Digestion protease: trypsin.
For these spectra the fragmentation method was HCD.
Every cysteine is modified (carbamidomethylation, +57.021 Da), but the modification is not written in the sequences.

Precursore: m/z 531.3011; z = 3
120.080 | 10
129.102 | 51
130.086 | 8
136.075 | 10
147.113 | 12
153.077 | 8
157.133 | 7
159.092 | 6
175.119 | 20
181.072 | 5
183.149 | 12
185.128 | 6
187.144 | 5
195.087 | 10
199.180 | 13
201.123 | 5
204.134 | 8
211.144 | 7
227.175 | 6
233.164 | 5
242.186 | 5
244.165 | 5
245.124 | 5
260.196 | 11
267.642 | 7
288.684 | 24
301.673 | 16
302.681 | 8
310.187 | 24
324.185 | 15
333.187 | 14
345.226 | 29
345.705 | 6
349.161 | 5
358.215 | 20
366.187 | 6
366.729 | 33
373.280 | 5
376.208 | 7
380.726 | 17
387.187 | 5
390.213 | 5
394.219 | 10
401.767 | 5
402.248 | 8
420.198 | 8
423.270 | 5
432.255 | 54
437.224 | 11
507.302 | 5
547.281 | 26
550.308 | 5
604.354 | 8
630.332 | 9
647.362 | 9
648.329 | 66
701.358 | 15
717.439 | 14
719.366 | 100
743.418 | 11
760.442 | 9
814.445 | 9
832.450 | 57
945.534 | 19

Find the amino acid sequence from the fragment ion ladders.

Charge 3+ and m/z 531.3011 put the neutral mass of the precursor at 1590.881 Da.

From the C-terminus, the y series, with water plus one proton (19.018) as its origin:
y1 175.119: +156.101 = R
y3 333.187: +158.068 = a gap (could be A + S, or G + T, in either order)
y4 432.255: +99.068 = V
y5 547.281: +115.026 = D
y6 648.329: +101.048 = T
y7 719.366: +71.037 = A
y8 832.450: +113.084 = L/I
y9 945.534: +113.084 = L/I
From the last y ion to the whole peptide (MH+): 646.35 = residues left unassigned

b series (read from the N-terminus; start 1.007, a proton):
b1 181.072: +180.065 = H with the terminal +43.01
b3 366.187: +185.115 = a gap (could be G + K, in either order)
b4 437.224: +71.037 = A
b6 647.362: +210.138 = a gap (could be L/I + P, in either order)
b7 760.442: +113.080 = L/I

Partial sequence: (+43.01)-H[185.115 Da]A[210.138 Da]LLATDV[158.068 Da]R. I and L are not distinguished.

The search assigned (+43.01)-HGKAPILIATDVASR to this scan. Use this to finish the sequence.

The gap of 185.115 is GK, calculated 185.116.
The gap of 210.138 is PI, calculated 210.137.
The gap of 158.068 is AS, calculated 158.069.
Whole peptide: calculated 1590.884 Da, measured 1590.881.

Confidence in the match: 0.99
Peak labels: [(153.077, "a1"), (157.133, "IA-CO internal"), (175.119, "y1"), (181.072, "b1"), (183.149, "PI-CO internal"), (185.128, "IA internal"), (199.180, "IL-CO internal"), (211.144, "PI internal"), (227.175, "IL internal"), (245.124, "y2-NH3"), (267.642, "b5 2+"), (324.185, "b6 2+"), (333.187, "y3"), (349.161, "b3-NH3"), (366.187, "b3"), (380.726, "b7 2+"), (387.187, "ATDV internal"), (420.198, "b4-NH3"), (432.255, "y4"), (437.224, "b4"), (547.281, "y5"), (630.332, "b6-NH3"), (647.362, "b6"), (648.329, "y6"), (701.358, "y7-H2O"), (719.366, "y7"), (743.418, "b7-NH3"), (760.442, "b7"), (814.445, "y8-H2O"), (832.450, "y8"), (945.534, "y9")]